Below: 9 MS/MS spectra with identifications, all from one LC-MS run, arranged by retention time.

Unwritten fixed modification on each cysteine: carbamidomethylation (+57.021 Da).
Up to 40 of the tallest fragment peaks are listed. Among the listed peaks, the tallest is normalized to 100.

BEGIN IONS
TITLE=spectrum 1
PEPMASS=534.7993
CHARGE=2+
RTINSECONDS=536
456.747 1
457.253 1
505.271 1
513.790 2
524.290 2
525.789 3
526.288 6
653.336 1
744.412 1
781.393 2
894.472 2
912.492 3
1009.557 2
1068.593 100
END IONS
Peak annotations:
1068.59  p+
526.29  p-NH3++
525.79  p-H2O++
912.49  y8+
524.29  b5+
781.39  b7+
894.47  b8+
653.34  b6+
456.75  y8++
744.41  y6+
Proposed sequence: RPAAQEQLR
Probability correct: 99%
Other contenders: none

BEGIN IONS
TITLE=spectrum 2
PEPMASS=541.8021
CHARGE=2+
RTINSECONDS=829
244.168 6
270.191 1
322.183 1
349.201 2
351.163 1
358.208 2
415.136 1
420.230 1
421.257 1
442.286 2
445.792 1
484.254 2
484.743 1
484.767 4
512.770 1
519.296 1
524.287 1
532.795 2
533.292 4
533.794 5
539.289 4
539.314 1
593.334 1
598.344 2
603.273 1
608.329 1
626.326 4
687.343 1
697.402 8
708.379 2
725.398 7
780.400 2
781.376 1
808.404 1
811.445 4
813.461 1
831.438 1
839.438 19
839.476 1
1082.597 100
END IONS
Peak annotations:
1082.60  p+
839.44  b8+
697.40  a7+
725.40  b7+
244.17  y2+
533.79  p-NH3++ M+1
811.45  a8+
626.33  b6+
533.29  p-NH3++
539.29  b5+
358.21  y3+
532.80  p-H2O++
708.38  b7-NH3+
270.19  b2+
420.23  b8++
Proposed sequence: RLGPDSVNPK
Probability correct: 99%
Other contenders: none

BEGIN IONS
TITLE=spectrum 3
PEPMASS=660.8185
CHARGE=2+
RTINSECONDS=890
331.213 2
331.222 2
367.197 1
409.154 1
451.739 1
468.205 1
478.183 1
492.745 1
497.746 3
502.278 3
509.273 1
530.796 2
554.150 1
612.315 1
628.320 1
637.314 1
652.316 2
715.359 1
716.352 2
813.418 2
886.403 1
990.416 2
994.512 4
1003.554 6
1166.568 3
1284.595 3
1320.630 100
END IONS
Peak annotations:
1320.63  p+
994.51  y8+
1166.57  y10+
813.42  y7-H2O+
331.22  y2+
652.32  p-NH3++
990.42  b10+
715.36  y6-NH3+
628.32  y5-NH3+
Proposed sequence: GPGDYVSQADRR
Probability correct: 90%
Other contenders: none

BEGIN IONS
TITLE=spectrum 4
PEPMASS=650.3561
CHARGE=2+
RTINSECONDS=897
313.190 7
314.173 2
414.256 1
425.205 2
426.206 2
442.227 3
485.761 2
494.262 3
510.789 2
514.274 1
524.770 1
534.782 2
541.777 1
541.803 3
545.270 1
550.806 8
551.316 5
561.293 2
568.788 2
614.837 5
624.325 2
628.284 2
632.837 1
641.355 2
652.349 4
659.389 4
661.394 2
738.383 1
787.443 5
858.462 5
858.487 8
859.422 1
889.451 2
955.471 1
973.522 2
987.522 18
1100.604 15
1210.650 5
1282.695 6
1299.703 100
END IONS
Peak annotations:
1299.70  p+
987.52  y8+
1100.60  y9+
550.81  y9++
858.49  y7+
313.19  b3+
787.44  y6+
614.84  y10++
1210.65  y10-H2O+
659.39  y5+
442.23  b4+
541.80  y9-H2O++
494.26  y8++
641.36  p-H2O++
314.17  internal LEA
425.21  b4-NH3+
568.79  b10-NH3++
Proposed sequence: AQLEAQNLERK
Probability correct: 99%
Other contenders: none

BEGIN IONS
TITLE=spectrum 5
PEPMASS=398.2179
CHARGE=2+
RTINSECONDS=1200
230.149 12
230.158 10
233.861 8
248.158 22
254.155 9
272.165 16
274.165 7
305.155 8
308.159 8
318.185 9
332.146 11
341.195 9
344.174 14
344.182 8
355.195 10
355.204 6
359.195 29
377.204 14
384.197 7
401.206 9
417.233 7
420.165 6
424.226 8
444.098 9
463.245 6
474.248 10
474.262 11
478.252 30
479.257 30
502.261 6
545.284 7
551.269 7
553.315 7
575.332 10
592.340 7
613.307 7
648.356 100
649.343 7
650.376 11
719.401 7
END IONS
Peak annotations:
648.36  y6+
478.25  y4+
359.20  y3-H2O+
248.16  y2+
377.20  y3+
230.15  y2-H2O+
332.15  internal TET
401.21  internal GLTE
318.19  b3+
344.18  internal LTE
Proposed sequence: FGLTETK
Probability correct: 98%
Other contenders: none

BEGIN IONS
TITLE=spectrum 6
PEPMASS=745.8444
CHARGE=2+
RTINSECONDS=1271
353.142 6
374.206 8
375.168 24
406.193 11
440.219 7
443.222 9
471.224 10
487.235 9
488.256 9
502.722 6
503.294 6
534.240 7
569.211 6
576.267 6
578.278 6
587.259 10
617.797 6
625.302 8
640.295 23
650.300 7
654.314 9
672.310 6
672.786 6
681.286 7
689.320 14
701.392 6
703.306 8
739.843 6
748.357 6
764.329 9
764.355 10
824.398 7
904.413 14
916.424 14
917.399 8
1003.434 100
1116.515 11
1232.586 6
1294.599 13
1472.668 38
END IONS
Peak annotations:
1003.43  y9+
375.17  b3+
640.30  y11++
1116.52  y10+
471.22  b4-NH3+
488.26  b4+
374.21  internal PYI
Proposed sequence: NPYISPDEEAAER
Probability correct: 90%
Other contenders: none

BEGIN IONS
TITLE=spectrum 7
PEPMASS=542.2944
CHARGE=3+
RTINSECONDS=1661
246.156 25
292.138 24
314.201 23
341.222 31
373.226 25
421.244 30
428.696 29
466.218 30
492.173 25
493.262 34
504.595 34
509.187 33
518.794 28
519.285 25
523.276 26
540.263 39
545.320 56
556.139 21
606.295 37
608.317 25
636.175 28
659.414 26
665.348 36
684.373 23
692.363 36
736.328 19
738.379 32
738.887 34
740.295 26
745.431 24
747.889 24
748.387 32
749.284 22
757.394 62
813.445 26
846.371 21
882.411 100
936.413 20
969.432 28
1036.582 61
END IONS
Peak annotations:
1036.58  y9+
545.32  y4+
748.39  y13-NH3++ M+1
518.79  y9++
373.23  y6++
246.16  y2+
747.89  y13-NH3++
745.43  y6+
Proposed sequence: IESMKPGHSIIWAR
Probability correct: 90%
Other contenders: none

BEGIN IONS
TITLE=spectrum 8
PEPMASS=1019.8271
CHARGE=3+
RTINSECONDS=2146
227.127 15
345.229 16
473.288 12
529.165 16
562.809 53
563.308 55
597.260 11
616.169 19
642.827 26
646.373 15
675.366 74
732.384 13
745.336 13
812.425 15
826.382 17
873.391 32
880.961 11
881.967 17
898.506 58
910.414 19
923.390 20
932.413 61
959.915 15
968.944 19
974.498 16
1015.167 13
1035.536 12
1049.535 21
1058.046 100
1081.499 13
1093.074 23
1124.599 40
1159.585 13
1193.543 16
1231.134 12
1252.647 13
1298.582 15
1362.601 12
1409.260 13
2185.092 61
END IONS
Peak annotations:
675.37  y13++
2185.09  y22+
898.51  y8+
563.31  y10++ M+1
562.81  y10++
1124.60  y10+
873.39  b9+
1093.07  y22++
345.23  y3+
1298.58  b14+
732.38  y14++
1252.65  y12+
473.29  y4+
597.26  b7+
Proposed sequence: GGQPAADFEAPAGEPQANPGAPEPQISQAVR
Probability correct: 90%
Other contenders: none

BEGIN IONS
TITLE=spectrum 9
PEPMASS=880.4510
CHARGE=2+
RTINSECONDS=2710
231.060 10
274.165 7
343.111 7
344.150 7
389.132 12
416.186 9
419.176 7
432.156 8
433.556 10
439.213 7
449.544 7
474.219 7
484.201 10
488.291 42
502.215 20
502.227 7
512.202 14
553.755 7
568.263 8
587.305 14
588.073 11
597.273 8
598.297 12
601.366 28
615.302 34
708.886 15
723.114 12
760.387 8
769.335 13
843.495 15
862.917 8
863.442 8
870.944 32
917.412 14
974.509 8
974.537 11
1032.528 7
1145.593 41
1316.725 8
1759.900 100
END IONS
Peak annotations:
1759.90  p+
488.29  y4+
1145.59  y10+
615.30  b6+
601.37  y5+
502.22  b5+
708.89  y13++
843.50  y7+
587.31  a6+
917.41  b9+
769.34  b8-NH3+
389.13  internal DDTG
974.54  y8+
231.06  internal DD
484.20  b5-H2O+
432.16  internal NGME
474.22  a5+
344.15  b3+
Proposed sequence: LDDTGINGMELIAEIR
Probability correct: 90%
Other contenders: none

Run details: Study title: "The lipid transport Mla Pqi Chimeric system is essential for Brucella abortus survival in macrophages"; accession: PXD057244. Material from Brucella abortus was analysed. Cells lysed with DDM buffer and sonicated; avidin blocking; MpcA-StrepTag affinity purification on MagStrep XT beads; FASP tryptic digestion; LC-MS/MS on a timsTOF Pro. Sample conditions: material: cell lysate; extract: Strep-tag affinity pull-down of MpcA (MagStrep XT beads). Enzyme: trypsin. Source instrument: timsTOF Pro.